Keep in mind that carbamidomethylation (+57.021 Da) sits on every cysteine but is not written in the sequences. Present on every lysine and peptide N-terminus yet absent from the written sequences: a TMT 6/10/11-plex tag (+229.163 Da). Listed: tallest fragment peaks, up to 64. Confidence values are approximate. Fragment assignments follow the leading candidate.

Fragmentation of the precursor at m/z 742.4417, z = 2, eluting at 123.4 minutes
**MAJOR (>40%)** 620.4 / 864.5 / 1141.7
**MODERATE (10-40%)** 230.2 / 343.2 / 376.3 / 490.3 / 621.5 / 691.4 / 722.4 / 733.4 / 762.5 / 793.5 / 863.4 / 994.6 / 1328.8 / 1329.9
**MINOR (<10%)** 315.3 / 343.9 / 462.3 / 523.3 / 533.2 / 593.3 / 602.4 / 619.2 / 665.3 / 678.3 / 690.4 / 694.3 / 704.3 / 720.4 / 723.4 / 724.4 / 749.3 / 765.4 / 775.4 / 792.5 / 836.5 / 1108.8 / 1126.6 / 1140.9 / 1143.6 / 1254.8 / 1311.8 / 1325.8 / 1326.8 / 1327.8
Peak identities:
ion	m/z
y1 +K	376.3
y2 +F	523.3
y3 +P	620.4
y4 +A	691.4
y5 +A	762.5
y6 +T	863.4
y7 +M	994.6
y8 +F	1141.7
b1 +I	343.2
b2 +F	490.3
b4 +MT	722.4
b5 +A	793.5
b6 +A	864.5
b8 +PF	1108.8
b4-18	704.3
b5-18	775.4
a1	315.3
a2	462.3
a3	593.3
a5	765.4
a6	836.5
prec-18^2	733.4
b4 isotope	723.4
Plausible peptides:
  IFMTAAPFK 99%
Formula: C66[13C]8H116N12[15N]2O15S
Theoretical neutral mass: 1482.8674 Da
Precursor mass error: +0.9 ppm
Explained intensity: 80%
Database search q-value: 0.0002
Order not fixed by the main ion series: none

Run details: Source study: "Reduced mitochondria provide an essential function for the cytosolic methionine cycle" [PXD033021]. Material from Paratrimastix pyriformis was analysed. Recorded for this sample: material: cells; tmt channels: differential centrifugation subcellular fractions (LOPIT). Digestion: trypsin. Instrument = Orbitrap Fusion; fragmentation = CID. Fragment masses are of low resolution, good to about 0.5 m/z.